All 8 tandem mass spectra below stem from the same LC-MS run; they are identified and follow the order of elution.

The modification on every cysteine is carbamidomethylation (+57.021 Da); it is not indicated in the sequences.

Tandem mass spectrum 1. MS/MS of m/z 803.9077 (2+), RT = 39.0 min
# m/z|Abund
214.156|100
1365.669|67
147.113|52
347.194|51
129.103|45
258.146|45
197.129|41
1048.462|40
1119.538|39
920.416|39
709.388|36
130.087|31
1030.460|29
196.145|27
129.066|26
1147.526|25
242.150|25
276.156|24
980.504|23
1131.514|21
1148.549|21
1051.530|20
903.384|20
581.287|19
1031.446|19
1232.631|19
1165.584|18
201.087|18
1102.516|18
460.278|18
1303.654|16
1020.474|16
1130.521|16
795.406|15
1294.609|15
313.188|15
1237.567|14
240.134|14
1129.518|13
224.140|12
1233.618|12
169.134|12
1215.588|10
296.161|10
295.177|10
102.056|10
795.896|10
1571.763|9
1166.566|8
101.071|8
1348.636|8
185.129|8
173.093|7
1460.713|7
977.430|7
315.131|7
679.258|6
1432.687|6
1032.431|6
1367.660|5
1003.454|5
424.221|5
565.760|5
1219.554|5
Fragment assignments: {"y1 +K": 147.113, "y2 +E": 276.156, "y3 +A": 347.194, "y4 +I": 460.278, "y10": 980.504, "y11 +A": 1051.530, "y12 +N": 1165.584, "y14 +AE": 1365.669, "b2 +QI": 242.150, "b3 +A": 313.188, "b9": 920.416, "b10 +G": 977.430, "b11 +A": 1048.462, "b12 +V": 1147.526, "b15 +IAE": 1460.713, "y1-H2O": 129.103, "y1-NH3": 130.087, "y2-H2O": 258.146, "y12-NH3": 1148.549, "y14-NH3": 1348.636, "b2-H2O": 224.140, "b3-H2O": 295.177, "b3-NH3": 296.161, "b4-H2O": 424.221, "b9-NH3": 903.384, "b11-H2O": 1030.460, "b11-NH3": 1031.446, "b12-H2O": 1129.518, "b12-NH3": 1130.521, "a1": 101.071, "a2": 214.156, "a11": 1020.474, "a12": 1119.538, "internal-AG": 129.066, "internal-AE-CO": 173.093, "internal-IA": 185.129, "internal-AE": 201.087, "internal-AEN": 315.131, "imm(E)": 102.056}
Possible identities:
  QIAENAGVDGAVIAEK + a sodium ion in place of a proton (+21.982 Da) (site open) - probable
Observed mass: 1605.801 Da

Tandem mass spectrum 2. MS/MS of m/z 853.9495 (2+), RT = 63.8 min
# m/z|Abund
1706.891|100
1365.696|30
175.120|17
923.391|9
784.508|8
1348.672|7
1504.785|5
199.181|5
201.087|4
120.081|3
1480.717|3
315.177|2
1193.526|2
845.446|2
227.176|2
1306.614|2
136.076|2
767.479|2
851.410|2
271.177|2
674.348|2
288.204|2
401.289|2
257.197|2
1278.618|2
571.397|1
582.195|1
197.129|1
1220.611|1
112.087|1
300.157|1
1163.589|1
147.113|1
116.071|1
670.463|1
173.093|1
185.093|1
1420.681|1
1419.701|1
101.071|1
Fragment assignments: {"y1 +R": 175.120, "y2 +L": 288.204, "y3 +L": 401.289, "y5 +GL": 571.397, "y6 +V": 670.463, "y7 +N": 784.508, "y13": 1365.696, "y14 +D": 1480.717, "b2 +LL": 227.176, "b9": 923.391, "b12 +NVG": 1193.526, "b13 +L": 1306.614, "b14 +L": 1419.701, "y2-NH3": 271.177, "y7-NH3": 767.479, "y11-NH3": 1163.589, "y12-NH3": 1220.611, "y13-NH3": 1348.672, "y13-H2O²⁺": 674.348, "a2": 199.181, "a13": 1278.618, "prec": 1706.891, "imm(Q)": 101.071, "imm(R-NH3)": 112.087}
Possible identities:
  LLDQGMAGDNVGLLLR plus a sodium ion in place of a proton (+21.982 Da), site not determined - probable
Observed mass: 1705.884 Da

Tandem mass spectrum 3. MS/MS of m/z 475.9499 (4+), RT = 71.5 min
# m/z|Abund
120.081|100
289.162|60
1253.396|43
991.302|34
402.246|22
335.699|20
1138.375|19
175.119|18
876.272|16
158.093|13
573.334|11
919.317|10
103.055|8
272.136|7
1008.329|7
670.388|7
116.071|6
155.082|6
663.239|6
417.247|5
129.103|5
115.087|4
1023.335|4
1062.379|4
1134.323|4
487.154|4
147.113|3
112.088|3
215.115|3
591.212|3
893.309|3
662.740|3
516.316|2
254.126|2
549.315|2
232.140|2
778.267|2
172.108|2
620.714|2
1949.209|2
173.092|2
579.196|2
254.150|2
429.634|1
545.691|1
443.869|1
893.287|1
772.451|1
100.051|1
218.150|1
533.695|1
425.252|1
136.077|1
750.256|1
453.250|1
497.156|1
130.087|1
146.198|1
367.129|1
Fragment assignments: {"y1 +R": 175.119, "y2 +G": 232.140, "y3 +G": 289.162, "y4 +I": 402.246, "y5 +F": 549.315, "b8": 1023.335, "b9 +D": 1138.375, "b10 +D": 1253.396, "y1-NH3": 158.093, "y2-NH3": 215.115, "y3-NH3": 272.136, "internal-VFIG": 417.247, "imm(R-NH3)": 112.088, "imm(F)": 120.081, "imm(Y)": 136.077}
Possible identities:
  FDPYEGFEDDVFIGGR + a calcium ion in place of two protons (+37.947 Da) (site open) - probable
Observed mass: 1899.770 Da

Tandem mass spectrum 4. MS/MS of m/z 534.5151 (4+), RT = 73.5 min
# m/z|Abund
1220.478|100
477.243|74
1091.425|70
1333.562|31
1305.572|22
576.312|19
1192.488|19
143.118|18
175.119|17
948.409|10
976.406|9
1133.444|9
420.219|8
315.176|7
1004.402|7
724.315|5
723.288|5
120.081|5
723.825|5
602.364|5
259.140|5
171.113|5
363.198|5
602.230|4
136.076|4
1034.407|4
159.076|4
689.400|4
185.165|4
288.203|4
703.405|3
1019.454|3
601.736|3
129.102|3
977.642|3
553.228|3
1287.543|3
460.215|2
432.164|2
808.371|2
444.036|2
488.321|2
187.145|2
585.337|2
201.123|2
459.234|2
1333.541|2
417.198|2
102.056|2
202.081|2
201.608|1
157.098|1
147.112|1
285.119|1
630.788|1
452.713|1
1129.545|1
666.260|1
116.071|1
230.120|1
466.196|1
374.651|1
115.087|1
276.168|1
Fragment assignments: {"y1 +R": 175.119, "y2 +T": 276.168, "y3 +S": 363.198, "y4 +G": 420.219, "y5 +G": 477.243, "y6 +V": 576.312, "y7 +L": 689.400, "b9": 976.406, "b10 +D": 1091.425, "b11 +E": 1220.478, "b12 +I": 1333.562, "y2-NH3": 259.140, "y4-H2O²⁺": 201.608, "y5-H2O": 459.234, "y5-NH3": 460.215, "y5-H2O²⁺": 230.120, "a9": 948.409, "a11": 1192.488, "a12": 1305.572, "internal-VG-CO": 129.102, "internal-GL-CO": 143.118, "internal-VG": 157.098, "internal-GL": 171.113, "internal-GGS": 202.081, "imm(E)": 102.056}
Possible identities:
  DAGLEPNQIDEILLVGGSTR with a calcium ion in place of two protons (+37.947 Da) (unlocalised) - probable
Observed mass: 2134.031 Da

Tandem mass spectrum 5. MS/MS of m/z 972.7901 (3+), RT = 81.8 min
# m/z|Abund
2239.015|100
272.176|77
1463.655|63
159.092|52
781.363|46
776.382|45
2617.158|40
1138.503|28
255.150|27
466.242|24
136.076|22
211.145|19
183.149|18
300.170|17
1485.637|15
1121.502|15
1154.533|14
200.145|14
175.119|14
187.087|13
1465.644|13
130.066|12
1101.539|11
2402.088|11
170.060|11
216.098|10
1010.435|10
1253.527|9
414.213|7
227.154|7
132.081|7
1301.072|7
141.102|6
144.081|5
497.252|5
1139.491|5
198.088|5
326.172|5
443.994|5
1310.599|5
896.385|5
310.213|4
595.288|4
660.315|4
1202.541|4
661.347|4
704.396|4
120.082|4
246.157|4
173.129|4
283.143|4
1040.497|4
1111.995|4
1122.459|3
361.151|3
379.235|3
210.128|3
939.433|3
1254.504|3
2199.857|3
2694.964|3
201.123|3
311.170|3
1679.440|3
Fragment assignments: {"y1 +R": 175.119, "y2 +A": 246.157, "y4 +GY": 466.242, "y5 +E": 595.288, "y6 +W": 781.363, "y7 +D": 896.385, "y8 +N": 1010.435, "y9 +Q": 1138.503, "y10 +D": 1253.527, "y12 +PL": 1463.655, "y19": 2239.015, "y20 +Y": 2402.088, "y22 +NT": 2617.158, "b2 +WI": 300.170, "b3 +N": 414.213, "b4-H2O": 497.252, "b5-H2O": 660.315, "a2": 272.176, "internal-SI-CO": 173.129, "internal-PI-CO": 183.149, "internal-NT-H2O": 198.088, "internal-SI": 201.123, "internal-PI": 211.145, "internal-NT": 216.098, "internal-PIV": 310.213, "internal-DPL": 326.172, "imm(Y)": 136.076, "imm(W)": 159.092}
Possible identities:
  WINTYPIVSIEDPLDQNDWEGYAR with a sodium ion in place of a proton (+21.982 Da); the site is not settled - probable
Observed mass: 2915.348 Da

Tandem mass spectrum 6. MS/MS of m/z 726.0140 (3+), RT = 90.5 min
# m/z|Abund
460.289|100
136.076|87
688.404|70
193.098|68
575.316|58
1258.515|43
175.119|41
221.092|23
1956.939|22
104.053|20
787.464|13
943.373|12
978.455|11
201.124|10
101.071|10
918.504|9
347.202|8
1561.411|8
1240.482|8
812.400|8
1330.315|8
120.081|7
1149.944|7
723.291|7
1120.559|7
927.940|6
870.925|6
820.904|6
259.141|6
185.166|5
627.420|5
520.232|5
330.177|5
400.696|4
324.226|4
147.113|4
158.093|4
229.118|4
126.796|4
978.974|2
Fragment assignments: {"y1 +R": 175.119, "y3 +AT": 347.202, "y4 +L": 460.289, "y5 +D": 575.316, "y6 +L": 688.404, "y7 +V": 787.464, "y8 +M": 918.504, "y10 +SD": 1120.559, "y14²⁺": 820.904, "y16²⁺ +DV": 927.940, "y17²⁺ +T": 978.455, "b2 +GY": 221.092, "b8": 943.373, "b11 +LSD": 1258.515, "y1-NH3": 158.093, "y2-NH3": 259.141, "y3-NH3": 330.177, "y14-NH3²⁺": 812.400, "a2": 193.098, "internal-LS": 201.124, "internal-LD": 229.118, "imm(Q)": 101.071, "imm(M)": 104.053, "imm(Y)": 136.076}
Possible identities:
  GYTDVQQELSDMVLDLATR with a sodium ion in place of a proton (+21.982 Da) (unlocalised) - probable
Observed mass: 2175.020 Da

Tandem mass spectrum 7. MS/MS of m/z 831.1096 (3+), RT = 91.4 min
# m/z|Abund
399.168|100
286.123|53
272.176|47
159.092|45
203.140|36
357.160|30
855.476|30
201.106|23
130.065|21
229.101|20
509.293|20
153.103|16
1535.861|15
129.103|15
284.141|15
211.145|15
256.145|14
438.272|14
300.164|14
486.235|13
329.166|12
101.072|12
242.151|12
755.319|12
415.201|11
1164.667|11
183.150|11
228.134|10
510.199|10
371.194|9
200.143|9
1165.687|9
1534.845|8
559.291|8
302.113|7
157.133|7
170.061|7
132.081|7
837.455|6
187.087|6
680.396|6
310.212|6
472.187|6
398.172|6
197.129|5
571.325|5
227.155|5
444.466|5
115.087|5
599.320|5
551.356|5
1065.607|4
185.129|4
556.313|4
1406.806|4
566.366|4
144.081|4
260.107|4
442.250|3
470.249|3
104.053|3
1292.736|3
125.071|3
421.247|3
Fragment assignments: {"y2 +LA": 203.140, "y6": 559.291, "b3 +WLD": 415.201, "b4 +A": 486.235, "b5 +L": 599.320, "b7 +KQ": 855.476, "b9 +PL": 1065.607, "b10 +V": 1164.667, "b11 +Q": 1292.736, "b13 +LE": 1534.845, "y2-H2O": 185.129, "b7-H2O": 837.455, "a2": 272.176, "a5": 571.325, "internal-GAL": 242.151, "internal-MGA": 260.107, "internal-PMG": 286.123, "internal-PLV": 310.212, "internal-PMGA": 357.160, "internal-QLE": 371.194, "internal-PWD": 399.168, "internal-QPLV": 438.272, "internal-PLVQL": 551.356, "internal-PLVQLE": 680.396, "imm(Q)": 101.072, "imm(M)": 104.053, "imm(W)": 159.092, "b13 isotope": 1535.861}
Possible identities:
  WLDALKQPLVQLEPWDPMGALA - probable
Formula: C117H179N27O31S; Observed mass: 2490.307 Da; Cleavage: one end was not made by the enzyme

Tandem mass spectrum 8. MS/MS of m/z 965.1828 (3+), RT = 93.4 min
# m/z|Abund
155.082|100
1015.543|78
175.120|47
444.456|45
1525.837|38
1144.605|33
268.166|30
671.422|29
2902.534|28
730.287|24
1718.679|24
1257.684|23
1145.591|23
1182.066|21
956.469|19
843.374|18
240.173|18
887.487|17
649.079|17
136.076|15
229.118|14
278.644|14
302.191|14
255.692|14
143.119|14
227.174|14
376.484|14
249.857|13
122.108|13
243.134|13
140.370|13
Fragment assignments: {"y1 +R": 175.120, "y7": 671.422, "y9 +SE": 887.487, "y11 +GA": 1015.543, "y12 +E": 1144.605, "y13 +L": 1257.684, "b2 +ID": 229.118, "b6": 730.287, "b7 +I": 843.374, "b8 +I": 956.469, "internal-IPG": 268.166}
Possible identities:
  IDEEQDIIIADIPGILEGASEGVGLGIR at M+1 - probable
Formula: C126H210N32O45; Observed mass: 2892.527 Da (M+1 peak)

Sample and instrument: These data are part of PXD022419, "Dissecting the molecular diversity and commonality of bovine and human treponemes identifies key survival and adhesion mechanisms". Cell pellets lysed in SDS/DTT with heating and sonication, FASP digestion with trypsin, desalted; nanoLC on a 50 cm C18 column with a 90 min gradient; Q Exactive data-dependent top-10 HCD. Sample details: material: cell pellet. The protease here was trypsin. Instrument for these spectra: Q Exactive.